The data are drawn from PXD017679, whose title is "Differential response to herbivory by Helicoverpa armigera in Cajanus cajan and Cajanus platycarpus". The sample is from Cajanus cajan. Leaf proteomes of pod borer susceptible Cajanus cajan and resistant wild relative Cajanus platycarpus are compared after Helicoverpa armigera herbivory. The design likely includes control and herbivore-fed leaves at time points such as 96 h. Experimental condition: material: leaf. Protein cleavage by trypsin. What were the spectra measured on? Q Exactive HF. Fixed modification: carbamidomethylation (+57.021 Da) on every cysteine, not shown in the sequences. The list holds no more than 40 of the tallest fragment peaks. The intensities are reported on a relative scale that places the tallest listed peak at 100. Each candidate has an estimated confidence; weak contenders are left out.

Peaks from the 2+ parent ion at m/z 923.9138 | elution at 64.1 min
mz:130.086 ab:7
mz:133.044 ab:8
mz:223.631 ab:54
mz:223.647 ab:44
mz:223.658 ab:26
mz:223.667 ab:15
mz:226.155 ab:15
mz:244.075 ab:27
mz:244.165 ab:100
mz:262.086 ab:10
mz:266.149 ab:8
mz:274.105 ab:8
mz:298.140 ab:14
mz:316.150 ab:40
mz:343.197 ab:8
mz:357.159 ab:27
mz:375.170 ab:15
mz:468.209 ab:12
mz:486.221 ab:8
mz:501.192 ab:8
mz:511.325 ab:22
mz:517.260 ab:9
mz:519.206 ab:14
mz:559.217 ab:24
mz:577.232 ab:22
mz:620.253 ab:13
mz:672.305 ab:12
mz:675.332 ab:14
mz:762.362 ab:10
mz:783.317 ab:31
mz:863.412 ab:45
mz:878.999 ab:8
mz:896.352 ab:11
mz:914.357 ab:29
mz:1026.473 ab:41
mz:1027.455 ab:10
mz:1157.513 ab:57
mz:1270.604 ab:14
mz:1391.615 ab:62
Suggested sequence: SDICTIMYTSGTTGDPK
Certainty: 99%
Competing matches: none close
Intensity explained: 58%
Bond coverage: 9 of 16
Observed mass: 1845.813 Da
What each peak is: 244.165 y2; 517.260 y5; 675.332 y7; 762.362 y8; 863.412 y9; 1026.473 y10; 1157.513 y11; 1270.604 y12; 316.150 b3; 577.232 b5; 130.086 y1-NH3; 226.155 y2-H2O; 298.140 b3-H2O; 559.217 b5-H2O; 672.305 b6-H2O; 244.075 CT-H2O internal; 262.086 CT internal; 274.105 TGD internal; 357.159 ICT-H2O internal; 375.170 ICT internal; 133.044 immonium C(cam)